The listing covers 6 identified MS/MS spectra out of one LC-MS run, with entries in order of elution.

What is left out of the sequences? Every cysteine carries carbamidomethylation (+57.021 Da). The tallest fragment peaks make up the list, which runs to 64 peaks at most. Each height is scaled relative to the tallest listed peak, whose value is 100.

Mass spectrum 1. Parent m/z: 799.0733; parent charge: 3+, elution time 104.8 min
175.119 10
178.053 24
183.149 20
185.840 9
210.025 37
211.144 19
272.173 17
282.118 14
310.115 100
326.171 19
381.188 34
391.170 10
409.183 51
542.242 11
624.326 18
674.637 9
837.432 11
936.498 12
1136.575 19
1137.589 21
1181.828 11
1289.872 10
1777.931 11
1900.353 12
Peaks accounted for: 175.119 = y(1) | 183.149 = int(PL-CO) | 211.144 = int(PL) | 272.173 = y(2) | 282.118 = a(3) | 310.115 = b(3) | 326.171 = int(PID) | 381.188 = a(4) | 391.170 = b(4)-H2O | 409.183 = b(4) | 542.242 = int(PIDTD) | 624.326 = y(5) | 837.432 = y(7) | 936.498 = y(8) | 1136.575 = y(10) | 1137.589 = y(10) 13C
Putative IDs:
* N[Deamidated]GHVPLPIDTDVAEVNVHTNPR, 0.90

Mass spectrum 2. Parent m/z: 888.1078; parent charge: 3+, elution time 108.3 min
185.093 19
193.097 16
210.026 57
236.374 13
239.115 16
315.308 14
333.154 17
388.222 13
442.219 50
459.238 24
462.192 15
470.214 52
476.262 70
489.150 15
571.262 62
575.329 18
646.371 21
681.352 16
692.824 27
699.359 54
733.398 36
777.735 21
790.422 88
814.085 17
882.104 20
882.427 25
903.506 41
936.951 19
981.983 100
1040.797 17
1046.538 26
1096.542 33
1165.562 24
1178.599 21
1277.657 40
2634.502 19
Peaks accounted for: 239.115 = int(HT) | 333.154 = b(3) | 442.219 = a(4) | 459.238 = y(4)-NH3 | 470.214 = b(4) | 476.262 = y(4) | 571.262 = b(5) | 575.329 = y(5) | 646.371 = y(6) | 681.352 = b(6)-H2O | 692.824 = b(12)(2+) | 699.359 = b(6) | 733.398 = y(7) | 790.422 = y(8) | 882.104 = p-NH3(3+) | 903.506 = y(9) | 981.983 = y(19)(2+) | 1096.542 = y(21)(2+) | 1178.599 = y(12) | 1277.657 = y(13)
Putative IDs:
* FGQHTKPMGREDVGSMLGSAVPFGR isolated at M+1, 0.99

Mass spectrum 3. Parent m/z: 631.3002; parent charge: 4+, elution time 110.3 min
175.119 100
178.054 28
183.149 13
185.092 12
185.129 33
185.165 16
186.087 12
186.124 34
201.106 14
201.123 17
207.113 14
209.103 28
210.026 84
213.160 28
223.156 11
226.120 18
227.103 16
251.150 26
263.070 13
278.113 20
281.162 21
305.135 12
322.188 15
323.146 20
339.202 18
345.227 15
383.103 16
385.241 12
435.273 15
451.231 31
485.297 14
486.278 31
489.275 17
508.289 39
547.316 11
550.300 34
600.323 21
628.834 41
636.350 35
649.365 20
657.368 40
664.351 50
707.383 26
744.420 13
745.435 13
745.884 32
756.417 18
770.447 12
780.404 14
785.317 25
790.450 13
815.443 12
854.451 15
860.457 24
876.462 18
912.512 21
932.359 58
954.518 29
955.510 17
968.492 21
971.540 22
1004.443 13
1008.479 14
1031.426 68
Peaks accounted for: 175.119 = y(1) | 186.087 = b(2) | 226.120 = int(AGP) | 305.135 = b(3)-H2O | 323.146 = b(3) | 485.297 = y(4) | 486.278 = y(8)(2+) | 600.323 = y(10)(2+) | 628.834 = y(11)(2+) | 664.351 = y(12)(2+) | 745.884 = y(13)(2+) | 785.317 = b(7) | 932.359 = b(8) | 954.518 = y(8)-NH3 | 971.540 = y(8) | 1031.426 = b(9)
Putative IDs:
* GQHPSYDM[Oxidation]VYAGPMPEIFPGRR isolated at M+1, 0.99

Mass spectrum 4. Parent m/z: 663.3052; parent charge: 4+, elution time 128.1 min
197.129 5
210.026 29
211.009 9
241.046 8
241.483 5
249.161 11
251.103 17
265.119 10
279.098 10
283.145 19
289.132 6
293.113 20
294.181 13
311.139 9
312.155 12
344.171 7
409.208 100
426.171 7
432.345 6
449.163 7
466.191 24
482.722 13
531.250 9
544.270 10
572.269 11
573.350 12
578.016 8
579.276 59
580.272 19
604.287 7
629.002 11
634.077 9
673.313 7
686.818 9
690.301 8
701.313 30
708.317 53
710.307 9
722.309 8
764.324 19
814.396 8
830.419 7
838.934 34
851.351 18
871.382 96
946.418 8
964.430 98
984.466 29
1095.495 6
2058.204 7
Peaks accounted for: 197.129 = int(PV) | 251.103 = int(DY-CO) | 265.119 = int(YE-CO) | 279.098 = int(DY) | 289.132 = y(2)-NH3 | 293.113 = int(YE) | 294.181 = int(PPV) | 312.155 = int(PVD) | 409.208 = int(PPVD) | 426.171 = b(7)(2+) | 449.163 = y(3)-NH3 | 466.191 = y(3) | 482.722 = b(8)(2+) | 531.250 = b(9)(2+) | 572.269 = int(PPVDY) | 579.276 = y(4) | 686.818 = b(12)(2+) | 690.301 = y(5)-H2O | 701.313 = int(PPVDYE) | 708.317 = y(5) | 722.309 = b(6) | 851.351 = b(7) | 871.382 = y(6) | 946.418 = b(8)-H2O | 964.430 = b(8) | 984.466 = y(7) | 1095.495 = y(8)-H2O
Putative IDs:
* THSHMQELPPVDYELYELCMR isolated at M+2, 0.99

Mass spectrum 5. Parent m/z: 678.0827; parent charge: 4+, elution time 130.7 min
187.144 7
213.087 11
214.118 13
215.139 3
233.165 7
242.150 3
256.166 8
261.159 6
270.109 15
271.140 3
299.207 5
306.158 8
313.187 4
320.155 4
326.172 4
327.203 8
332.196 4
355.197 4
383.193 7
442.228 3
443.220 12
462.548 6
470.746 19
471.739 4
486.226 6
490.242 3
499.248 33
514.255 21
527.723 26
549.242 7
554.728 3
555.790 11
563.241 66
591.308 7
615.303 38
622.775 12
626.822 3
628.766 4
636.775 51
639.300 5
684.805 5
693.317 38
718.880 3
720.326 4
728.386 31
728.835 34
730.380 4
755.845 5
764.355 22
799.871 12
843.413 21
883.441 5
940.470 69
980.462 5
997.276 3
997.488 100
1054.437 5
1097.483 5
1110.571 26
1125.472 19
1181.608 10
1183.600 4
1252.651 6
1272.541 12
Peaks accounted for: 187.144 = int(LT-CO) | 213.087 = int(PD) | 214.118 = int(AAA) | 215.139 = int(LT) | 233.165 = int(FL-CO) | 242.150 = int(ALG) | 256.166 = int(LAA) | 261.159 = int(FL) | 270.109 = int(GPD) | 306.158 = y(2) | 313.187 = int(AALG) | 320.155 = b(5)(2+) | 326.172 = int(PDL) | 327.203 = int(LAAA) | 332.196 = int(AFL) | 383.193 = int(LGPD) | 443.220 = y(3) | 462.548 = b(12)(3+) | 486.226 = b(13)(3+) | 490.242 = y(9)-H2O(2+) | 499.248 = y(9)(2+) | 514.255 = y(4) | 527.723 = b(9)(2+) | 554.728 = b(10)-NH3(2+) | 555.790 = y(10)(2+) | 563.241 = b(10)(2+) | 591.308 = y(11)(2+) | 615.303 = y(5) | 626.822 = y(12)(2+) | 636.775 = b(11)(2+) | 639.300 = b(5) | 684.805 = b(12)-NH3(2+) | 693.317 = b(12)(2+) | 720.326 = b(13)-NH3(2+) | 728.386 = y(6) | 728.835 = b(13)(2+) | 755.845 = b(14)-NH3(2+) | 764.355 = b(14)(2+) | 799.871 = b(15)(2+) | 843.413 = y(7) | 940.470 = y(8) | 980.462 = y(9)-NH3 | 997.488 = y(9) | 1054.437 = b(9) | 1097.483 = a(10) | 1110.571 = y(10) | 1125.472 = b(10) | 1181.608 = y(11) | 1252.651 = y(12) | 1272.541 = b(11)
Putative IDs:
* HMRVDEGDNAFLAAALGPDLTAHMR isolated at M+1, 0.99

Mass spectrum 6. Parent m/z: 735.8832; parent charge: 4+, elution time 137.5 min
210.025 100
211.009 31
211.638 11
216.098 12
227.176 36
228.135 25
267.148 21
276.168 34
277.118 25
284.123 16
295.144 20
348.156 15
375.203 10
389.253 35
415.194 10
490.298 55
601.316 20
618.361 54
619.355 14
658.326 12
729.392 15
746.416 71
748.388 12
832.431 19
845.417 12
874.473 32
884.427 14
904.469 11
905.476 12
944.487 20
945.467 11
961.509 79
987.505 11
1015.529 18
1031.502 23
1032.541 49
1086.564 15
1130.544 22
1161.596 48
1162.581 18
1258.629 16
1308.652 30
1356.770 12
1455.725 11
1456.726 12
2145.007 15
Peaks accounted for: 216.098 = int(SQ) | 227.176 = b(2) | 228.135 = int(VQ) | 267.148 = int(FF-CO) | 276.168 = y(2) | 277.118 = int(FE) | 284.123 = int(PDA) | 295.144 = int(FF) | 348.156 = int(FEA) | 375.203 = int(FVQ) | 389.253 = y(3) | 415.194 = int(ASQQ) | 490.298 = y(4) | 618.361 = y(5) | 729.392 = y(6)-NH3 | 746.416 = y(6) | 874.473 = y(7) | 944.487 = y(8)-NH3 | 961.509 = y(8) | 1015.529 = y(9)-NH3 | 1032.541 = y(9) | 1161.596 = y(10) | 1308.652 = y(11) | 1455.725 = y(12) | 1456.726 = y(12) 13C
Putative IDs:
* LLWGGTAKPDAFVQFFEASQQQTLTR isolated at M+1, 0.90

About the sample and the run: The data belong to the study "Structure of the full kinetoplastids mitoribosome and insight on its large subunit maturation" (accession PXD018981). Species listed for the study: Leishmania tarentolae and Trypanosoma cruzi cruzi. Protease: trypsin. The fragmentation method was HCD, and the measurements were made on Q Exactive.